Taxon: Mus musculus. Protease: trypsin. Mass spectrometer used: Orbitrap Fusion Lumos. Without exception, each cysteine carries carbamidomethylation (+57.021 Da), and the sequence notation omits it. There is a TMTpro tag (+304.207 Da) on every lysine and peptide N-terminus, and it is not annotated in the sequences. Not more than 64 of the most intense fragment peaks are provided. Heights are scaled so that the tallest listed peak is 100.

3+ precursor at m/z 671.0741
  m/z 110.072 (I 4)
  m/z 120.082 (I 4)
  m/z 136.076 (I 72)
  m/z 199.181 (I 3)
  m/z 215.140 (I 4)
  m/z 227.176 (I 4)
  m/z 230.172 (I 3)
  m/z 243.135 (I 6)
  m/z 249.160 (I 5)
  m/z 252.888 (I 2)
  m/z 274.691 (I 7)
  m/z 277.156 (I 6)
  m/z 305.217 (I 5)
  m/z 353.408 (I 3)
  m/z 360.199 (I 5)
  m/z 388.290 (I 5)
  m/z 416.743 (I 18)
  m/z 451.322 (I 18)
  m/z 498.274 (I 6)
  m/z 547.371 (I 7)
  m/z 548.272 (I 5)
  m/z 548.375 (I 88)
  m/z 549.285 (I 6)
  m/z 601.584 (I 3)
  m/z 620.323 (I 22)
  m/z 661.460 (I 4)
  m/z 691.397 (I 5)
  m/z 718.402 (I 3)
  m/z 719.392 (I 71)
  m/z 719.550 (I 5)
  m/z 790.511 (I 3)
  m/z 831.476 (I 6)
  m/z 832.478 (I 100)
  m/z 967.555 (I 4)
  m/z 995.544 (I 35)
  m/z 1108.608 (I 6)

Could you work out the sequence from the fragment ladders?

The precursor ion (m/z 671.0741, charge 3+) has a neutral mass of 2010.200 Da.

y ladder, starting at 19.018 for water plus a proton, read from the C-terminus:
y1 451.322: +432.304 = K(+304.21)
y2 548.375: +97.053 = P
y3 661.460: +113.085 = L/I
y4 790.511: +129.051 = E
From the final y ion to the full peptide (MH+): 1220.70 = a stretch that the mass alone does not identify

With a proton (1.007) as the starting point, the b ladder from the N-terminus reads:
b2 549.285: +548.278 = a mass that would fit D + E, or M(+15.99) + P, after taking off the terminal +304.21
b3 620.323: +71.038 = A
b4 719.392: +99.069 = V
b5 832.478: +113.086 = L/I
b6 995.544: +163.066 = Y

Joining the ladders at b 995.544 and y 790.511: 226.16 = a gap consistent with L/I + L/I

Putting the steps together: <548.278>AVLY<226.16>ELPK. This is not a full sequence. L = Leu or Ile.

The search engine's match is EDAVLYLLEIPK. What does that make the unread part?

(+304.21)-ED accounts for the 548.278 gap (calc. 548.277).
LL accounts for the 226.16 gap (calc. 226.168).
The peptide's calculated mass is 2010.190 Da.

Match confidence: very high, 99%
Assigned peaks: 451.322 = y1, 548.375 = y2, 274.691 = y2(2+), 661.460 = y3, 790.511 = y4, 549.285 = b2, 620.323 = b3, 719.392 = b4, 832.478 = b5, 995.544 = b6, 691.397 = a4, 199.181 = LL-CO internal, 215.140 = LE-CO internal, 227.176 = LL internal, 243.135 = LE internal, 249.160 = LY-CO internal, 277.156 = LY internal, 136.076 = imm Y, 305.217 = cleaved tag